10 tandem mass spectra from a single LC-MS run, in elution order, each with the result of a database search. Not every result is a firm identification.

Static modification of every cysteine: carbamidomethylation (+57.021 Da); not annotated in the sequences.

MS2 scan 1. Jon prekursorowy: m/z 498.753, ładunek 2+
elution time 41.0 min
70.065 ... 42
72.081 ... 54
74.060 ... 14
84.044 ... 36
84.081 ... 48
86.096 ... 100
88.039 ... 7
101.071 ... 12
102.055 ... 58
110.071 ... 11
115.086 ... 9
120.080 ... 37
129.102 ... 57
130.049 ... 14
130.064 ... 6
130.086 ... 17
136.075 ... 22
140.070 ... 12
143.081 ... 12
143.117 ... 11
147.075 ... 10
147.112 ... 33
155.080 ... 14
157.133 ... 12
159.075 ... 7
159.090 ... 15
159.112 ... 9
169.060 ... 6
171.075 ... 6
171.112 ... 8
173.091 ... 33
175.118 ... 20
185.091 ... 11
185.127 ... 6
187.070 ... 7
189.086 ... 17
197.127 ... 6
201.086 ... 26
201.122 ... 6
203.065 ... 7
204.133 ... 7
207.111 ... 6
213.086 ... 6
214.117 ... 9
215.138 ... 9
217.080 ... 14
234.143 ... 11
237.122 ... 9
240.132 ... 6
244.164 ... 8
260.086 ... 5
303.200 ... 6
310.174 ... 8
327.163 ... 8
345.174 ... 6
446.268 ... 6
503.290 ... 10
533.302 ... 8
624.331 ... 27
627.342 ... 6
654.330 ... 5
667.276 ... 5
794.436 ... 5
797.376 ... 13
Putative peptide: SDGLGYTGVK (near certain)
Peak labels: immonium L/I at 86.096 | y1-18 at 129.102 | immonium V at 72.081 | immonium K-17 at 84.081 | y1 at 147.112 | y6 at 624.331 | immonium Y at 136.075 | y1-17 at 130.086 | immonium T at 74.060 | immonium D at 88.039 | b2 at 203.065 | y3 at 303.200 | y8 at 794.436 | b3 at 260.086

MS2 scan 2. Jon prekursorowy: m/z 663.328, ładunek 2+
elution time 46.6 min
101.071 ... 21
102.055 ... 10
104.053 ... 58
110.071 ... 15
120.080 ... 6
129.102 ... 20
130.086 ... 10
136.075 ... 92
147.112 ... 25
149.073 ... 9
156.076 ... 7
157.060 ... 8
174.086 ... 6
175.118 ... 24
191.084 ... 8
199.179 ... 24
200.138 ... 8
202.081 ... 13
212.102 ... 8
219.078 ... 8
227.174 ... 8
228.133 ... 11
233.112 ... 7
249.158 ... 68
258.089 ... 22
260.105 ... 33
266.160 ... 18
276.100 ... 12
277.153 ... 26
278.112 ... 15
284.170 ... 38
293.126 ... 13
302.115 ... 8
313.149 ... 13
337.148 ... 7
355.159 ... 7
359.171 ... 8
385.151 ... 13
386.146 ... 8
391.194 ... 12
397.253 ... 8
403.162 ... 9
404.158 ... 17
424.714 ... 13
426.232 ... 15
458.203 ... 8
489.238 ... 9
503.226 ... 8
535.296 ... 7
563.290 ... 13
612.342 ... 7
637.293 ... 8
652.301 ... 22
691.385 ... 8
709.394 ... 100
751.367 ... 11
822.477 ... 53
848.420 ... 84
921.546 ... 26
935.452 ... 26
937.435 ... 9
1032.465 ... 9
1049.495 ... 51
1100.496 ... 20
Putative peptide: LYNSPVYNAER (near certain)
Peak labels: immonium Y at 136.075 | y7 at 848.420 | a2 at 249.158 | y9 at 1049.495 | b2 at 277.153 | y8 at 935.452 | y1 at 175.118 | y5 at 652.301 | y7^2 at 424.714 | b3 at 391.194 | y6 at 751.367 | immonium E at 102.055 | y9-17 at 1032.465 | y4 at 489.238

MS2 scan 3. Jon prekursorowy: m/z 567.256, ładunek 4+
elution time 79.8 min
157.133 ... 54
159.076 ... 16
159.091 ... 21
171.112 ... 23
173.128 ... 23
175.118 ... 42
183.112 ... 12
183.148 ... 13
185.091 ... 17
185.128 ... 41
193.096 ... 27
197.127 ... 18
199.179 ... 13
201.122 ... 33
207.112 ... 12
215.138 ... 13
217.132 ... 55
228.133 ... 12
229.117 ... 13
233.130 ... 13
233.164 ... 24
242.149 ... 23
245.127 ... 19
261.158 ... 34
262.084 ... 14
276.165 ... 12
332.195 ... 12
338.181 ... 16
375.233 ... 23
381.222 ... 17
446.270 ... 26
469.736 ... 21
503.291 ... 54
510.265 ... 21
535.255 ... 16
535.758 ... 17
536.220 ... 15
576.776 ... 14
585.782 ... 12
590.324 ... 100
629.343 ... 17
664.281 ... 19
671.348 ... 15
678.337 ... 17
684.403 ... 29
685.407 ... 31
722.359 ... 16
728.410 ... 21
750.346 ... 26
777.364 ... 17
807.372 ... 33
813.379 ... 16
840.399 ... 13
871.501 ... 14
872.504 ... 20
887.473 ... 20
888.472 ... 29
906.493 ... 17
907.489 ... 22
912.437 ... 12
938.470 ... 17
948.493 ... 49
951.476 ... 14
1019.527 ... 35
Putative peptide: PKHEFEVAMTCEGCSGAVTR (near certain)
Peak labels: y6 at 590.324 | y5 at 503.291 | y1 at 175.118 | y8 at 807.372 | y4 at 446.270 | y7 at 750.346 | y3 at 375.233 | b8^2 at 469.736 | b18^3 at 664.281 | b9^2+i at 535.758 | b8 at 938.470 | b9^2 at 535.255 | b10-18^2 at 576.776 | y2 at 276.165 | int(GAV) at 228.133 | b10^2 at 585.782

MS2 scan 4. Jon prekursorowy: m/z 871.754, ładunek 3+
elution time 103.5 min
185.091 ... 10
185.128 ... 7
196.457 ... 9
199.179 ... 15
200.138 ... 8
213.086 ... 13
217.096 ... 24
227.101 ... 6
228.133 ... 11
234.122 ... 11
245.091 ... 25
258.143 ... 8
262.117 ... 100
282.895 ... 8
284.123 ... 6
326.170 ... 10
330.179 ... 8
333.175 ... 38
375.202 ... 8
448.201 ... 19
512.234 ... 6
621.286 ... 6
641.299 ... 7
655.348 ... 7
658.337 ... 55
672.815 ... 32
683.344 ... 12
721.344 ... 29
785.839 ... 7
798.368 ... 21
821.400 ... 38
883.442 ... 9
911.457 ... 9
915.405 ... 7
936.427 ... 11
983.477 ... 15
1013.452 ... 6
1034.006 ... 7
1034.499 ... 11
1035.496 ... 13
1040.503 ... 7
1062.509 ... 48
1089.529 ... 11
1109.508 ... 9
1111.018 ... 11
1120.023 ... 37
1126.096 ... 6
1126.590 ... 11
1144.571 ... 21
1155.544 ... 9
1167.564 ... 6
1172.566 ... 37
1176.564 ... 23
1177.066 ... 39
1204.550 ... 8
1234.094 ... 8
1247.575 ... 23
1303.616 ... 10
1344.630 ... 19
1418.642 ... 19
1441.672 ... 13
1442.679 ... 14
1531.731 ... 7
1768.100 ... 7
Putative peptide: FNLDGTAERPAPPPDVDYPLDGEK (near certain)
Peak labels: b2 at 262.117 | y6 at 658.337 | y20^2 at 1062.509 | y22^2+i at 1177.066 | y7 at 821.400 | y3 at 333.175 | b11 at 1172.566 | y21^2 at 1120.023 | y12^2 at 672.815 | y13^2 at 721.344 | b2-17 at 245.091 | y22^2 at 1176.564 | y11 at 1247.575 | a11 at 1144.571 | y4 at 448.201 | y12 at 1344.630 | y18^2 at 983.477 | y13+i at 1442.679 | y9 at 1035.496 | y13 at 1441.672 | int(PD) at 213.086 | y19^2+i at 1034.499 | int(NL) at 228.133 | y8 at 936.427 | y21-18^2 at 1111.018 | a2 at 234.122 | int(PD-28) at 185.091 | int(PLD) at 326.170 | y16^2 at 883.442 | b11-17 at 1155.544 | int(NL-28) at 200.138 | y2-18 at 258.143 | b3 at 375.202 | y19^2 at 1034.006 | int(PLDGE) at 512.234 | int(PPPDVD) at 621.286 | y22-18^2 at 1167.564

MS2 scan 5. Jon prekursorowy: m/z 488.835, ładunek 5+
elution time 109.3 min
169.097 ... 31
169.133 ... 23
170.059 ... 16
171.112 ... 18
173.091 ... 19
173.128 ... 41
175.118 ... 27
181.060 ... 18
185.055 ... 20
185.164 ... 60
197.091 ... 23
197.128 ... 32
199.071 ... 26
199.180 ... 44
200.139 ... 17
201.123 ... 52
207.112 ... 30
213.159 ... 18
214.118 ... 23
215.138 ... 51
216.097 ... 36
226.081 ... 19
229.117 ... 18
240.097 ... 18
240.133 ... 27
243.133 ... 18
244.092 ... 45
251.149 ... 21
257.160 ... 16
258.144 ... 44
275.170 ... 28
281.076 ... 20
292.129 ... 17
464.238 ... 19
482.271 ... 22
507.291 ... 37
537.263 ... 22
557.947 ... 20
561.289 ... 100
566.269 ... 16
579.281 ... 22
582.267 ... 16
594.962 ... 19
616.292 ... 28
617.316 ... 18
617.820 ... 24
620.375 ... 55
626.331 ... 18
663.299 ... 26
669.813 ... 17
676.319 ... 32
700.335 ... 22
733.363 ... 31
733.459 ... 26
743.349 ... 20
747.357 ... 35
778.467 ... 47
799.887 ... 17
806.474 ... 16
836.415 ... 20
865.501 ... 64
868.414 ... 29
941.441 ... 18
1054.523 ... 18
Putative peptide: VNEAYQHLFHM[+15.9949]LGHSQQEQK (near certain)
Peak labels: y2-17 at 258.144 | y6 at 747.357 | y16^3 at 676.319 | y14^2 at 868.414 | y2 at 275.170 | b2 at 214.118 | b2-17 at 197.091 | y14^3 at 579.281 | y12^2 at 743.349 | y14-64^2 at 836.415 | y9 at 1054.523 | y8 at 941.441 | y13^2 at 799.887 | y11^2 at 669.813 | y2-18 at 257.160

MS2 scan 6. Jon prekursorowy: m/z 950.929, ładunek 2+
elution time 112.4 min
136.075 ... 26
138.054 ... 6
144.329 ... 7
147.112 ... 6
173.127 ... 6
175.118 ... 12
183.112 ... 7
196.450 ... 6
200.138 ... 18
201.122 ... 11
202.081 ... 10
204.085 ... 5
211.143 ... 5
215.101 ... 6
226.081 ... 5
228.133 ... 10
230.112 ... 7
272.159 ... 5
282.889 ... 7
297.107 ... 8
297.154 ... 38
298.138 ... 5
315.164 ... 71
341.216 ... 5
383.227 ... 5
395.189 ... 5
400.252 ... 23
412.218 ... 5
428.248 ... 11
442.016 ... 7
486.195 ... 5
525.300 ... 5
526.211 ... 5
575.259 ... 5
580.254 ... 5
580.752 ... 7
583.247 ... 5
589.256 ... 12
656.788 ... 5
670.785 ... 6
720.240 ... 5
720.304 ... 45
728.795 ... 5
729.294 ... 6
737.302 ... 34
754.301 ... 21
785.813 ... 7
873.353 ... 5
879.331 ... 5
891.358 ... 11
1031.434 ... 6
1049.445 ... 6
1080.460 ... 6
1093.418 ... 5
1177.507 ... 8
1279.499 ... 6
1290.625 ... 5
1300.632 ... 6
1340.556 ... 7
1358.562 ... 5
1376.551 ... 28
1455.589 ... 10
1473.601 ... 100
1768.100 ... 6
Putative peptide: LSNLPPWSDHPMTQYD (near certain)
Peak labels: y12 at 1473.601 | b3 at 315.164 | int(PPWSDH) at 720.304 | b3-18 at 297.154 | y12^2 at 737.302 | y11 at 1376.551 | immonium Y at 136.075 | a4 at 400.252 | y6 at 754.301 | int(NL-28) at 200.138 | b4 at 428.248 | y7 at 891.358 | b2 at 201.122 | int(NL) at 228.133 | y12-18 at 1455.589 | int(SN) at 202.081 | y2 at 297.107 | b2-18 at 183.112 | int(TQ) at 230.112 | y10 at 1279.499 | a2 at 173.127 | y12-17^2+i at 729.294 | b3-17 at 298.138 | b5 at 525.300 | int(PPWSD) at 583.247 | int(LP) at 211.143 | y4 at 526.211 | y12-17^2 at 728.795 | y9 at 1093.418 | int(SNLP) at 412.218 | y7-18 at 873.353 | int(PWSD) at 486.195

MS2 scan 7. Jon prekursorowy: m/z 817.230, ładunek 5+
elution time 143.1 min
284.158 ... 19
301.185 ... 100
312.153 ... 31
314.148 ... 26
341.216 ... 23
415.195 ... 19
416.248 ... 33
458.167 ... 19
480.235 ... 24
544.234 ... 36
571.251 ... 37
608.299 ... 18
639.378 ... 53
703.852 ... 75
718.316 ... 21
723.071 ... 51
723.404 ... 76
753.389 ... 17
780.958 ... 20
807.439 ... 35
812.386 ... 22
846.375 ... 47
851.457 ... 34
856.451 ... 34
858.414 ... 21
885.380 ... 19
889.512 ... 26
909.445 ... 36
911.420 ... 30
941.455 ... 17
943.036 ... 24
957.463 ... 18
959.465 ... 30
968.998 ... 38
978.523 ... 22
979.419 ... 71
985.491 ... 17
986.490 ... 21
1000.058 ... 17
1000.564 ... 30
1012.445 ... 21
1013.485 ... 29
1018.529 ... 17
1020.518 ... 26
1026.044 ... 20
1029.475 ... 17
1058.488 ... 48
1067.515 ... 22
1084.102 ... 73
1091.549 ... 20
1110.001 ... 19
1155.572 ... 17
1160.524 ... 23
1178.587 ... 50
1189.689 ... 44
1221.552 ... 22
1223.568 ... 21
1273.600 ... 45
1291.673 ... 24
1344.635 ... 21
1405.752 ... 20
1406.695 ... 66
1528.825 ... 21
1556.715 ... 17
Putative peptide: MLPAMDRPM[+15.9949]TLPSFPDVPAGGPEVGVTLPLKPDPQIPGK (long shot); or MLPAM[+15.9949]DRPMTLPSFPDVPAGGPEVGVTLPLKPDPQIPGK (long shot); or M[+15.9949]LPAMDRPMTLPSFPDVPAGGPEVGVTLPLKPDPQIPGK (long shot)
Localization is not certain.
Peak labels (first sequence): y3 at 301.185 | y22^3+i at 723.404 | y22^2 at 1084.102 | y6 at 639.378 | y22^3 at 723.071 | b11 at 1273.600 | y11 at 1189.689 | int(PSFPD) at 544.234 | y8 at 851.457 | int(PDV) at 312.153 | y20^2+i at 1000.564 | y18^2 at 943.036 | b10 at 1160.524 | y3-17 at 284.158 | y20^2 at 1000.058

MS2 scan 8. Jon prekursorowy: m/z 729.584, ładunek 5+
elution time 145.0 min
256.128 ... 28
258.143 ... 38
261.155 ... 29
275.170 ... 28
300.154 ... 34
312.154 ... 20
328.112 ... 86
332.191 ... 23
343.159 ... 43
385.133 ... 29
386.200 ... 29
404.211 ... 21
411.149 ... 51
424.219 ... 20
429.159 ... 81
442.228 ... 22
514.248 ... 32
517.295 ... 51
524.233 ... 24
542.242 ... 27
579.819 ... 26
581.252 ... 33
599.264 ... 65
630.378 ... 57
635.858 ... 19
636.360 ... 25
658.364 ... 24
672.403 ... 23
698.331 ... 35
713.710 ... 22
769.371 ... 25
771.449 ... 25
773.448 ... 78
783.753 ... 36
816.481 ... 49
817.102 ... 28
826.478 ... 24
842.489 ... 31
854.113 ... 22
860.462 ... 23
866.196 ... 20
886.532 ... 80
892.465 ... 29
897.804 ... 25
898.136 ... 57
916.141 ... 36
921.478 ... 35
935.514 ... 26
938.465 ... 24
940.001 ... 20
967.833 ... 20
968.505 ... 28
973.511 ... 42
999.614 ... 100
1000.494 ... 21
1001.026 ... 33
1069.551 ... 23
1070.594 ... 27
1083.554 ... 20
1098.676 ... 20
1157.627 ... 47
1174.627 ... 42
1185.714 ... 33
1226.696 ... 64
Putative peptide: ALPDDTIGVANQTPLHMAIAHNHPDVVSVILEQK (very likely)
Peak labels: int(PDD) at 328.112 | int(PDDT) at 429.159 | int(PDDTIG) at 599.264 | y11 at 1226.696 | y24^3+i at 898.136 | y5 at 630.378 | y4 at 517.295 | y7 at 816.481 | y21^2 at 1174.627 | y27^3 at 973.511 | y2-17 at 258.143 | y25^3 at 921.478 | y18^2 at 1001.026 | y3-18 at 386.200 | y22^3 at 817.102 | y2 at 275.170 | int(PDDTI) at 542.242 | y17^2 at 935.514 | y24^3 at 897.804 | y19^2 at 1069.551 | y3 at 404.211 | int(PDV) at 312.154

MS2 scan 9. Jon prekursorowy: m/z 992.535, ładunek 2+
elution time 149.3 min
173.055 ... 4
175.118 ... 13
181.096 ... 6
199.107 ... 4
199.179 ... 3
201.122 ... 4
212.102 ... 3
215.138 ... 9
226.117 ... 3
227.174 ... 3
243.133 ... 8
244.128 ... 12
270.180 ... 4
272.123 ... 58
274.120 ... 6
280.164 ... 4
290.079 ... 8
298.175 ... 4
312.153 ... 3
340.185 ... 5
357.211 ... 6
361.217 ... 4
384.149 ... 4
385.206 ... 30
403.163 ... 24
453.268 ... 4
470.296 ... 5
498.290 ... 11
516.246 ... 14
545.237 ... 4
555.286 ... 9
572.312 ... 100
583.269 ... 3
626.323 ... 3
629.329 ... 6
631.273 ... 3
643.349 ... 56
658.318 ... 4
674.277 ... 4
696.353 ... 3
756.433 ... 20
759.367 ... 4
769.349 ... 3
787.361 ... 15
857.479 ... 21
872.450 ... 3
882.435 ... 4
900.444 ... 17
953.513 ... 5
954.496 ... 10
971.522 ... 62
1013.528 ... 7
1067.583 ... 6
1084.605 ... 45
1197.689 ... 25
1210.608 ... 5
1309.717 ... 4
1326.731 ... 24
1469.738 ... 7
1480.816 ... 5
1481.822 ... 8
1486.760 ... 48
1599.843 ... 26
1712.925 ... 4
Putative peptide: DGVILCELINTLAPNSVR (near certain)
Peak labels: y5 at 572.312 | y9 at 971.522 | b3 at 272.123 | y6 at 643.349 | y13 at 1486.760 | y10 at 1084.605 | b4 at 385.206 | y14 at 1599.843 | y11 at 1197.689 | y12 at 1326.731 | int(LCE) at 403.163 | y8 at 857.479 | y7 at 756.433 | b8 at 900.444 | b7 at 787.361 | int(ILCE) at 516.246 | y1 at 175.118 | a3 at 244.128 | b5 at 498.290 | y9-17 at 954.496 | int(TL) at 215.138 | y5-17 at 555.286 | int(EL) at 243.133 | int(CE) at 290.079 | b9 at 1013.528 | y13-17 at 1469.738 | y10-17 at 1067.583 | int(LC) at 274.120 | a4 at 357.211 | y9-18 at 953.513 | a5 at 470.296 | b11-18 at 1210.608 | int(GVI) at 270.180 | b8-18 at 882.435 | b2 at 173.055 | b6 at 658.318 | y15 at 1712.925 | y3 at 361.217 | a7 at 759.367 | a8 at 872.450 | int(PN) at 212.102 | y6-17 at 626.323 | int(IL-28) at 199.179 | b7-18 at 769.349 | int(IL) at 227.174

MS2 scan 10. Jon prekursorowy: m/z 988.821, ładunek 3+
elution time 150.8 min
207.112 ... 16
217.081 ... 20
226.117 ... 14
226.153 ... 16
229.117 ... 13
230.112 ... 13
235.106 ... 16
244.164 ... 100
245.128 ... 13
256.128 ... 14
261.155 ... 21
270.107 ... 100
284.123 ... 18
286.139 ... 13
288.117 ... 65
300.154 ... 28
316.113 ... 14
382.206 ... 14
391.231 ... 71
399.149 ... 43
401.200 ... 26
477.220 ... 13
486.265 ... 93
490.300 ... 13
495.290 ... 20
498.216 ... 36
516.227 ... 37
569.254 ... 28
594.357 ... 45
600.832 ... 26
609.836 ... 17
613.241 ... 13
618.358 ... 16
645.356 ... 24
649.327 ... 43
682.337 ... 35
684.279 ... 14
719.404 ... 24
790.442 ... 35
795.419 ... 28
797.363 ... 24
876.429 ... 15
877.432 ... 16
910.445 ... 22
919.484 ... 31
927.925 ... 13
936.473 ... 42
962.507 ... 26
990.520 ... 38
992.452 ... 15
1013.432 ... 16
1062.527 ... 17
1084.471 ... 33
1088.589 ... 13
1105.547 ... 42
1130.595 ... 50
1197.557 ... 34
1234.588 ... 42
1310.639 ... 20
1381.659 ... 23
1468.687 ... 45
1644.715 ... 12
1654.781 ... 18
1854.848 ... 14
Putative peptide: DTALDPGEDVALLSVSFEDAEATQVFPK (near certain)
Peak labels: y2 at 244.164 | b3-18 at 270.107 | y3 at 391.231 | b3 at 288.117 | y13 at 1468.687 | int(DPGE) at 399.149 | y10 at 1105.547 | y11 at 1234.588 | y9 at 990.520 | b5 at 516.227 | b5-18 at 498.216 | y7 at 790.442 | b12 at 1197.557 | b11 at 1084.471 | y8 at 919.484 | int(ALD) at 300.154 | int(PGEDVA) at 569.254 | b4 at 401.200 | y6 at 719.404 | y12 at 1381.659 | b13 at 1310.639 | b2 at 217.081 | int(PGE) at 284.123 | y15 at 1654.781 | b10 at 1013.432 | y5 at 618.358 | int(SF) at 235.106 | y2-18 at 226.153 | int(SF-28) at 207.112 | int(EDA) at 316.113 | int(TQ) at 230.112 | int(LD) at 229.117 | int(DVA) at 286.139 | int(FP) at 245.128 | y4 at 490.300

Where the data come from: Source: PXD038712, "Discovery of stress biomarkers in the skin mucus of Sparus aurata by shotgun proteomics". The analysed material came from Sparus aurata. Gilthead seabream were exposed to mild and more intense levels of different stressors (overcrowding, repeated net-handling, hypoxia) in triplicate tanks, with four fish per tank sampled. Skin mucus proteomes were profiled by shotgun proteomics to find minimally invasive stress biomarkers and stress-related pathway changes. Sample details: material: skin mucus; treatment: hypoxia. Protease: trypsin. The instrument was Q Exactive.